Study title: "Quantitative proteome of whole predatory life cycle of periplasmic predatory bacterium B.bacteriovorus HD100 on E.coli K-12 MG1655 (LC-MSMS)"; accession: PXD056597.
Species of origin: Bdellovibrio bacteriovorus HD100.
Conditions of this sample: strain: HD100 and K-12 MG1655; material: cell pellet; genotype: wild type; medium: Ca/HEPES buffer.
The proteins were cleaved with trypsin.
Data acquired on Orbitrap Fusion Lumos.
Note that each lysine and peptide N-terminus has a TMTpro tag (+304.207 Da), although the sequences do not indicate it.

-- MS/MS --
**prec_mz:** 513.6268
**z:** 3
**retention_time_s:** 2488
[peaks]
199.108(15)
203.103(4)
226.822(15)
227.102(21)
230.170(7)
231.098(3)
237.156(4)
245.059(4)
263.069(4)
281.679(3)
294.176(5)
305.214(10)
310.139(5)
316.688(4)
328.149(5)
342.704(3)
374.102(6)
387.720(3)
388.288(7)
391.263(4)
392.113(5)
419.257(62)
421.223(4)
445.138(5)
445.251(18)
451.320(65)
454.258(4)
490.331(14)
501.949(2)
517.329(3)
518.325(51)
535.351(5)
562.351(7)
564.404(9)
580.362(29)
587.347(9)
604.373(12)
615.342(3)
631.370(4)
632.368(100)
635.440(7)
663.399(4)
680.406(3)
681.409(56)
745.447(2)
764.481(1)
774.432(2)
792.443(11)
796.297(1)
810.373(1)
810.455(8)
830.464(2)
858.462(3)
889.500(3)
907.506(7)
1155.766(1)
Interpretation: NVNPETEK
Assignment confidence: very strong, 99%
Modified residues: only the fixed ones
Calculated mass: 1537.8597 Da
Error: -0.7 ppm
Matched intensity: 81%
Cleavages seen: 7 of 7
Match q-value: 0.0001
From protein: FliG protein (fliG, Q6MIY0)
Organism: Bdellovibrio bacteriovorus
Assigned peaks: b3 (632.368) | y1 (451.320) | b1 (419.257) | y3 (681.409) | b2 (518.325) | y2 (580.362) | PE internal (227.102) | y5-H2O^2+ (445.251) | PE-CO internal (199.108) | a2 (490.331) | a3 (604.373) | y4-H2O (792.443) | intact tag (305.214) | y4 (810.455) | y5 (907.506) | y2-H2O (562.351) | PET-H2O internal (310.139) | PET internal (328.149) | y5^2+ (454.258) | ET-CO internal (203.103) | a1 (391.263) | y3-H2O (663.399) | y5-H2O (889.500) | b3-NH3 (615.342) | y2-H2O^2+ (281.679) | b5 (858.462) | ET internal (231.098) | a5 (830.464)